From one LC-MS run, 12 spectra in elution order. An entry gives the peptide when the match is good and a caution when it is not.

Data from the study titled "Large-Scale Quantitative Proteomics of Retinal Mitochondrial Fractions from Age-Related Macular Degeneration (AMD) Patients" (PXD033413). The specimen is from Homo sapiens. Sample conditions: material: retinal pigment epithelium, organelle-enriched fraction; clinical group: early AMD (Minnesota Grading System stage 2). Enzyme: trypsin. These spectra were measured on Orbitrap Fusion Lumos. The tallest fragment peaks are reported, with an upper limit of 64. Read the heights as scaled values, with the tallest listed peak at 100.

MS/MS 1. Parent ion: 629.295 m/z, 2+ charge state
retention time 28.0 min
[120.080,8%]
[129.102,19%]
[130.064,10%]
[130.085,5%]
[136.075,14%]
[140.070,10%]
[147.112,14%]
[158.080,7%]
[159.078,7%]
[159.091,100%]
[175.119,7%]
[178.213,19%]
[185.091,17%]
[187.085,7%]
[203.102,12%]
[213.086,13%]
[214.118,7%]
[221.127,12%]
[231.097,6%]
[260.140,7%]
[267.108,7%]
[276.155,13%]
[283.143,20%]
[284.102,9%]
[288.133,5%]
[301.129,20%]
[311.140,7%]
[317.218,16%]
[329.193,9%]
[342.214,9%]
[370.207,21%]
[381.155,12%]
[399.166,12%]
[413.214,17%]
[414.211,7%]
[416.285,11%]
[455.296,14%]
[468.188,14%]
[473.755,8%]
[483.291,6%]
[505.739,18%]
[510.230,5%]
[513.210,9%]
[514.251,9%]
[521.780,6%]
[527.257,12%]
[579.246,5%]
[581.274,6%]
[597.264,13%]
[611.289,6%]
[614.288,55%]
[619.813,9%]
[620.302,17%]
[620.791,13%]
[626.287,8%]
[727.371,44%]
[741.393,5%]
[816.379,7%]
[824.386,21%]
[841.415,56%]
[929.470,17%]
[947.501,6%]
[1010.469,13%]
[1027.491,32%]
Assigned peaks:
147.11	y1 +K
276.16	y2 +E
413.21	y3 +H
527.26	y4 +N
614.29	y5 +S
727.37	y6 +L
841.42	y7 +N
1027.49	y8 +W
514.25	y8++
231.10	b2 +ET
129.10	y1-H2O
130.09	y1-NH3
510.23	y4-NH3
597.26	y5-NH3
824.39	y7-NH3
1010.47	y8-NH3
505.74	y8-NH3++
213.09	b2-H2O
399.17	b3-H2O
513.21	b4-H2O
626.29	b5-H2O
203.10	a2
260.14	int. TW-CO
267.11	int. HE
288.13	int. TW
301.13	int. WN
414.21	int. WNL
159.09	immonium W
Peptide: ETWNLSNHEK - secure
Modifications: none | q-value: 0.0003 | Taxon: Homo sapiens

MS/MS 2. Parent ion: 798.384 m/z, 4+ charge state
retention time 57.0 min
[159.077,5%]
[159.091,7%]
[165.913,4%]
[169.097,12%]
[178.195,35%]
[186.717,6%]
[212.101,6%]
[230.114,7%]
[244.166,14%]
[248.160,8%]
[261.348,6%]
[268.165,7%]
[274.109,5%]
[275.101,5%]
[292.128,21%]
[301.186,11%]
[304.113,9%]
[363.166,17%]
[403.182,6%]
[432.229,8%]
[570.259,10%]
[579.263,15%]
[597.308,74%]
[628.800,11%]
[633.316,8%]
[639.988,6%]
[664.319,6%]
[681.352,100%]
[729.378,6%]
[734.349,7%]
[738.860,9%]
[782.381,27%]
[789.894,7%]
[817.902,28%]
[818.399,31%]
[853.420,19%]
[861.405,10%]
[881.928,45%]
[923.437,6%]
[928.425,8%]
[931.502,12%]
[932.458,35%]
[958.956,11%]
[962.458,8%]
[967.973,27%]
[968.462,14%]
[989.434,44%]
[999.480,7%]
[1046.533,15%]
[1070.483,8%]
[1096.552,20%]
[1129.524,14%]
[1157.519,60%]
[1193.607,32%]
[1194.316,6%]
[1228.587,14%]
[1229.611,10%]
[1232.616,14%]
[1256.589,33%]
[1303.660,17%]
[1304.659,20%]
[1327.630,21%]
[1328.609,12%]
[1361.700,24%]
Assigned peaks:
244.17	y2 +PK
301.19	y3 +G
432.23	y4 +M
1096.55	y10
1193.61	y11 +P
597.31	y11++
1361.70	y13 +PA
681.35	y13++
738.86	y14++ +D
782.38	y15++ +S
817.90	y16++ +A
853.42	y17++ +A
881.93	y18++ +G
932.46	y19++ +T
967.97	y20++ +A
304.11	b3 +SSE
403.18	b4 +V
989.43	b8
1157.52	b10 +PA
579.26	b10++
1256.59	b11 +V
628.80	b11++
1327.63	b12 +A
664.32	b12++
923.44	y19-H2O++
958.96	y20-H2O++
570.26	b10-H2O++
734.35	b14-H2O++
1129.52	a10
1228.59	a11
159.08	int. TG
169.10	int. PA
212.10	int. ATG-H2O
230.11	int. ATG
268.17	int. PAV
159.09	immonium W
818.40	y16++ iso1
Peptide: SSEVWRDEPAVATGAASDPAPPGRPQEMGPK - secure
Modifications: none | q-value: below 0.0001 | Taxon: Homo sapiens

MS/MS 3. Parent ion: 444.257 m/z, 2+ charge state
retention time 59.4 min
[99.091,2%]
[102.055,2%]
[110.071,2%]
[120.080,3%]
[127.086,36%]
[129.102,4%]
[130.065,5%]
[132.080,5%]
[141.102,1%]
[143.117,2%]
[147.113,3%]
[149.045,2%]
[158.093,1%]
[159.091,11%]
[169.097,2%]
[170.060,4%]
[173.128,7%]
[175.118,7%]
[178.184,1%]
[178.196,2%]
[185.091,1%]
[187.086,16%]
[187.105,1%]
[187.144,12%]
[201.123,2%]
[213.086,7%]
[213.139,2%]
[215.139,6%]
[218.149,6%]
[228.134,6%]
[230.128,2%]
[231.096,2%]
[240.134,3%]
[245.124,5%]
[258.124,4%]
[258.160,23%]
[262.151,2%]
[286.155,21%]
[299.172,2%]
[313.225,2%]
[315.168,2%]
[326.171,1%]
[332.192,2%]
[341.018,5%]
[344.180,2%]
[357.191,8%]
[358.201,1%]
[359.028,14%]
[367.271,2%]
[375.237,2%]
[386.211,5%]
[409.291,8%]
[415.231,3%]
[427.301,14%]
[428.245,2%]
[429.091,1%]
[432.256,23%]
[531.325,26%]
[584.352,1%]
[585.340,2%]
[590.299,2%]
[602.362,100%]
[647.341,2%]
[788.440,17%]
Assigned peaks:
175.12	y1 +R
262.15	y2 +S
375.24	y3 +L
432.26	y4 +G
531.33	y5 +V
602.36	y6 +A
788.44	y7 +W
286.16	b2 +VW
357.19	b3 +A
158.09	y1-NH3
245.12	y2-NH3
415.23	y4-NH3
584.35	y6-H2O
585.34	y6-NH3
386.21	y7-NH3++
258.16	a2
173.13	int. LS-CO
201.12	int. LS
228.13	int. AVG
230.13	int. WA-CO
258.12	int. WA
159.09	immonium W
Peptide: VWAVGLSR - secure
Modifications: none | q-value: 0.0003 | Taxon: Homo sapiens

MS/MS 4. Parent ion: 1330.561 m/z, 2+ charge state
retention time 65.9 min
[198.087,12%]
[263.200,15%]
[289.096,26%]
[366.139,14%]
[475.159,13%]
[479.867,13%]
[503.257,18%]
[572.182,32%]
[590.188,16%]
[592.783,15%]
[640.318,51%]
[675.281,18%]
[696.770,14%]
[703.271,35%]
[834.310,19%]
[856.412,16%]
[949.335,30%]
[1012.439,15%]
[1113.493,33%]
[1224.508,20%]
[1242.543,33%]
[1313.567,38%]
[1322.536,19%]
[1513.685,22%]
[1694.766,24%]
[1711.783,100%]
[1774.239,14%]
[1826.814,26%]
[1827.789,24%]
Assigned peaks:
503.26	y5
640.32	y6 +H
1012.44	y9 +QED
1113.49	y10 +T
1242.54	y11 +E
1313.57	y12 +A
1513.69	y14 +SL
1711.78	y16 +PT
1826.81	y17 +D
289.10	b3 +GC[Carbamidomethyl]A
475.16	b5 +AD
590.19	b6 +D
703.27	b7 +I
834.31	b8 +M
949.34	b9 +D
1224.51	y11-H2O
1694.77	y16-NH3
572.18	b6-H2O
675.28	a7
Peptide: GC[Carbamidomethyl]AADDIMDPTSLAETQEDHNGGQK - secure
Modifications: carbamidomethylation on C2 | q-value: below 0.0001 | Taxon: Homo sapiens

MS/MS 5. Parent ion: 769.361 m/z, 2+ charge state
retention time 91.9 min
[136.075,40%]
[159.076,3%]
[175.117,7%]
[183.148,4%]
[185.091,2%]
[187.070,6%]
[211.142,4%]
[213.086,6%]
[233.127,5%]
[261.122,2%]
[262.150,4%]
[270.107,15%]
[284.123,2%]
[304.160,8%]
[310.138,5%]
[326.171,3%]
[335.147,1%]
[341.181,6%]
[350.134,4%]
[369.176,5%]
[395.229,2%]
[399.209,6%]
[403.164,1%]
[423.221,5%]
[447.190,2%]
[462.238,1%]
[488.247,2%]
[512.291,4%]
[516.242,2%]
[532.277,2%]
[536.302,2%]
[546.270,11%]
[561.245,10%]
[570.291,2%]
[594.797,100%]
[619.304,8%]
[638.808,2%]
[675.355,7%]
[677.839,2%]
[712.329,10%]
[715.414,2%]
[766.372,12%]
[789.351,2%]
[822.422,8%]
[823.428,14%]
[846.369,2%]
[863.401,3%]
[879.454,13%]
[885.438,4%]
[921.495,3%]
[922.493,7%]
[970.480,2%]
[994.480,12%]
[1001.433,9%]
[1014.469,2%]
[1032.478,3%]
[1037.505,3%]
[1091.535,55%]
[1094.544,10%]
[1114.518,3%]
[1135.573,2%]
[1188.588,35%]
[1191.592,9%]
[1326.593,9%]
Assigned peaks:
175.12	y1 +R
304.16	y2 +E
532.28	y4 +VE
619.30	y5 +S
766.37	y6 +F
879.45	y7 +L
994.48	y8 +D
1091.54	y9 +P
546.27	y9++
1188.59	y10 +P
594.80	y10++
187.07	b2 +GE
350.13	b3 +Y
447.19	b4 +P
159.08	a2
185.09	int. PD-CO
213.09	int. PD
233.13	int. YP-CO
261.12	int. YP
310.14	int. PPD
326.17	int. PDL
423.22	int. PPDL
570.29	int. PPDLF
136.08	immonium Y
Peptide: GEYPPDLFSVEER - secure
Modifications: none | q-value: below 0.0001 | Taxon: Homo sapiens

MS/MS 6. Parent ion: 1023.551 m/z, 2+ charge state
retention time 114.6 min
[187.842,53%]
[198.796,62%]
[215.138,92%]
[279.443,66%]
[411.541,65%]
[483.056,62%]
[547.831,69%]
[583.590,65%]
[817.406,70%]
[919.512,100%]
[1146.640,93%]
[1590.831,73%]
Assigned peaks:
919.51	y7
1146.64	y9 +NI
1590.83	y13
215.14	b2 +TL
Peptide: TLLQDESLNIFQNLNKR - probable
Modifications: none | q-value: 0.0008 | Taxon: Homo sapiens

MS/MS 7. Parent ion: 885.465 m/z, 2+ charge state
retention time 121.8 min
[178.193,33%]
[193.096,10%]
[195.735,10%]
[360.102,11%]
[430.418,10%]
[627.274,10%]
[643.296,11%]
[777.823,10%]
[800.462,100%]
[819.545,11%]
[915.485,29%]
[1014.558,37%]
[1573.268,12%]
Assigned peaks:
800.46	y7
915.49	y8 +D
1014.56	y9 +V
643.30	b6
360.10	int. EDD
Peptide: LGLEDDIVDPSNTLLR - probable
Modifications: none | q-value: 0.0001 | Taxon: Homo sapiens

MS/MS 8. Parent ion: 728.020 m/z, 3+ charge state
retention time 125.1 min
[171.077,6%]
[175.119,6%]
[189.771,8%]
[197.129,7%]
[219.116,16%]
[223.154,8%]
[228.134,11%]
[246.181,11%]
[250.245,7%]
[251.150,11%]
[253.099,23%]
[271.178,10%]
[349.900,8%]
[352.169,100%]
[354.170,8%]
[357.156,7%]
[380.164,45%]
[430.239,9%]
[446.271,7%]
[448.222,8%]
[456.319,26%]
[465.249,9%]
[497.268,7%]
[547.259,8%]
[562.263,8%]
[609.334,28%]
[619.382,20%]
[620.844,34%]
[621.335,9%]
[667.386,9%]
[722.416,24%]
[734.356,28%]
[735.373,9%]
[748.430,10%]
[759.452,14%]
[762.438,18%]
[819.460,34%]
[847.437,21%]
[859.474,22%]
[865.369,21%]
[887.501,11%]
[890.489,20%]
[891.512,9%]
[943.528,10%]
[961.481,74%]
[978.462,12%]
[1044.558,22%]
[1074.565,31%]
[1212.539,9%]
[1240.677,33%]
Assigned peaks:
246.18	y2 +VK
456.32	y4 +PI
619.38	y5 +Y
748.43	y6 +E
819.46	y7 +A
890.49	y8 +A
Peptide: GC[Carbamidomethyl]DALNSSLTC[Carbamidomethyl]LAAEYPIVK - probable
Modifications: carbamidomethylation on C2 and carbamidomethylation on C11 | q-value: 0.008 | Taxon: Homo sapiens

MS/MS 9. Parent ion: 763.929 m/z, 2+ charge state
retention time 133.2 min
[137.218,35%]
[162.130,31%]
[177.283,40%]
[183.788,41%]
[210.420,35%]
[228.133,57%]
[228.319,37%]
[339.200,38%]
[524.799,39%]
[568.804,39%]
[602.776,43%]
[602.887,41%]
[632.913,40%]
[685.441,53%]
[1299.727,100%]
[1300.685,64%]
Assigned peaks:
685.44	y6
1299.73	y12
228.13	b2 +VQ
Peptide: VQADSLEVVLANLR - uncertain

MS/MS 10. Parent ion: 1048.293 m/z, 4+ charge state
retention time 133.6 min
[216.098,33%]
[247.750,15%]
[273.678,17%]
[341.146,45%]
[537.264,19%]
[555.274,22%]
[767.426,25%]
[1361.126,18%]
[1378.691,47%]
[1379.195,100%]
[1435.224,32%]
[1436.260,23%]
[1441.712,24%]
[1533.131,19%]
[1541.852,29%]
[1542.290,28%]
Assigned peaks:
1441.71	y13
1378.69	y25++
1435.22	y26++ +L
555.27	b5
341.15	b3-H2O
537.26	b5-H2O
1379.20	y25++ iso1
Peptide: [Acetyl]-TSQPVPNETIIVLPSNVINFSQAEKPEPTNQGQDSLKK - uncertain

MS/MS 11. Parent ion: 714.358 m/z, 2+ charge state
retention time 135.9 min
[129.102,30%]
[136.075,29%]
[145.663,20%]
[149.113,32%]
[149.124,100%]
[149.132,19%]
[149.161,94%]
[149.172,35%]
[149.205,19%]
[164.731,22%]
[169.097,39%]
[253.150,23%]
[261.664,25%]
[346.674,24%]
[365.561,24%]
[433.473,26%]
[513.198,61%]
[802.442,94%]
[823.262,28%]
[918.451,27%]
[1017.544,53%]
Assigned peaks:
802.44	y7
513.20	b5
Peptide: [Gln->pyro-Glu]-QNTADILQDLTGR - uncertain

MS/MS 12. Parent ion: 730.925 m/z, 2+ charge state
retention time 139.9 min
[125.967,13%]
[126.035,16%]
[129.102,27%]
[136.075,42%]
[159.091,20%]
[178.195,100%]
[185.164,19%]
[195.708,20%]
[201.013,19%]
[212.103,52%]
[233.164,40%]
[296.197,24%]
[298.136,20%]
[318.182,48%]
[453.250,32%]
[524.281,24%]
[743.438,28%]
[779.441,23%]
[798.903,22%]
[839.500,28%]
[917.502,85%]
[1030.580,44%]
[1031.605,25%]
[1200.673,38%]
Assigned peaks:
743.44	y7
917.50	y9 +SS
1030.58	y10 +L
1200.67	y12 +GL
318.18	b3 +LFG
233.16	a2
Peptide: LFGLLSSPLSSLAR - probable
Modifications: none | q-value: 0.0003 | Taxon: Homo sapiens